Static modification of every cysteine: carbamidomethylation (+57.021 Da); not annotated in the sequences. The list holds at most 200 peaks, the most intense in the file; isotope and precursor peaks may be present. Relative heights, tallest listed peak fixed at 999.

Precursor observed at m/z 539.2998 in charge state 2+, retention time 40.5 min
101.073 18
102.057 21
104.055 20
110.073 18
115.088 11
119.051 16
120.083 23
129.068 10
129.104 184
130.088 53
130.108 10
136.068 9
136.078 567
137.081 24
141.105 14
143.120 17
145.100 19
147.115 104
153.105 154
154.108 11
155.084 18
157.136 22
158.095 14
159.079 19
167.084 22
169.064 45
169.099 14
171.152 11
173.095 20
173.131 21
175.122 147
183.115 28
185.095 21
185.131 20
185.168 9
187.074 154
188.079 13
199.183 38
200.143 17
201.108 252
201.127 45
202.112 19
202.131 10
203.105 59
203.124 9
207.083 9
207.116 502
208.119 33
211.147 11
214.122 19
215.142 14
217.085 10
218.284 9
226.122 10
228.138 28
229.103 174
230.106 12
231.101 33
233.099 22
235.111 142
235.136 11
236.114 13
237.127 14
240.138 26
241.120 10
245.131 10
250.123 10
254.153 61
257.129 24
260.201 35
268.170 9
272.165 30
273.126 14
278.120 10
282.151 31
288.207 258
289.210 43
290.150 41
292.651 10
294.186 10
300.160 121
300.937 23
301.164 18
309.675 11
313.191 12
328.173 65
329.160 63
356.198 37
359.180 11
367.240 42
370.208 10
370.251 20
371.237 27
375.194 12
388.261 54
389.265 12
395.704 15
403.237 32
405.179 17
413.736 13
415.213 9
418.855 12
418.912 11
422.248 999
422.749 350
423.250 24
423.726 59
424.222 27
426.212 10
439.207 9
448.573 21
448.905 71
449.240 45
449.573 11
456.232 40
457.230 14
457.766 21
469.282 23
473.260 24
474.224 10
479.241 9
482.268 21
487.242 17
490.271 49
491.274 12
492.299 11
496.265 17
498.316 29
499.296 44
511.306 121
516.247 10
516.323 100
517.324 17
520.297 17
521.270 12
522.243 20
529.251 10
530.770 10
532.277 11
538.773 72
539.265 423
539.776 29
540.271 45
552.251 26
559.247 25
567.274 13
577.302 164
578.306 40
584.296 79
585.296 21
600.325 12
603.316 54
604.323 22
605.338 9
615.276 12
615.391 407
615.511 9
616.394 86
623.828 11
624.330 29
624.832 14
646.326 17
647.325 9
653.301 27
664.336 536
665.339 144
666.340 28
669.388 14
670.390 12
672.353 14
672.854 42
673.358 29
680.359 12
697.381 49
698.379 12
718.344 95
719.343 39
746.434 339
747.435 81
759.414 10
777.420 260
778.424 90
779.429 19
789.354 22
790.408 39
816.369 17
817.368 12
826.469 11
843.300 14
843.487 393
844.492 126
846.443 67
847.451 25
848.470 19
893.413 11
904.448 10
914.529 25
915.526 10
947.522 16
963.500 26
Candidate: YAPMVQQLK (very strong, 99%)
PTMs: none | Formula: C49H80N12O13S | Precursor mass error: +15.0 ppm | Explained intensity: 51% | Bond coverage: 8 of 8 | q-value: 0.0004 | Measured neutral mass: 1076.585 Da
Explained peaks: 422.248: y7++ | 136.078: Imm-Y | 207.116: a2 | 615.391: y5 | 843.487: y7 | 422.749: y7++ 13C | 746.434: y6 | 201.108: int PM-CO | 129.104: y1-H2O | 229.103: int PM | 235.111: b2 | 844.492: y7 13C | 147.115: y1 | 516.323: y4 | 616.394: y5 13C | 747.435: y6 13C | 584.296: int PMVQQ | 328.173: int PMV | 388.261: y3 | 130.088: y1-NH3 | 697.381: int PMVQQL | 499.296: y4-NH3 | 456.232: int PMVQ | 356.198: int VQQ | 260.201: y2 | 208.119: a2 13C | 228.138: int VQ | 371.237: y3-NH3 | 914.529: y8 | 137.081: Imm-Y 13C | 257.129: int QQ | 423.250: y7++ 13C2 | 469.282: int VQQL | 585.296: int PMVQQ 13C | 457.766: y8++ | 370.251: y3-H2O | 104.055: Imm-M | 202.112: int PM-CO 13C | 101.073: Imm-Q | 200.143: int VQ-CO | 487.242: int MVQQ | 517.324: y4 13C | 169.099: int AP | 141.105: int AP-CO | 236.114: b2 13C | 413.736: y7-NH3++ | 698.379: int PMVQQL 13C | 230.106: int PM 13C | 389.265: y3 13C | 826.469: y7-NH3 | 359.180: int MVQ | 130.108: y1-H2O 13C | 915.526: y8 13C

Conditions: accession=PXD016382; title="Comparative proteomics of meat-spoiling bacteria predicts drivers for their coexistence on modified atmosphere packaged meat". Conditions of this sample: material: bacterial cells; medium: meat simulation medium; time: exponential growth phase. Digestion protease: trypsin. Instrument: Q Exactive HF-X, HCD.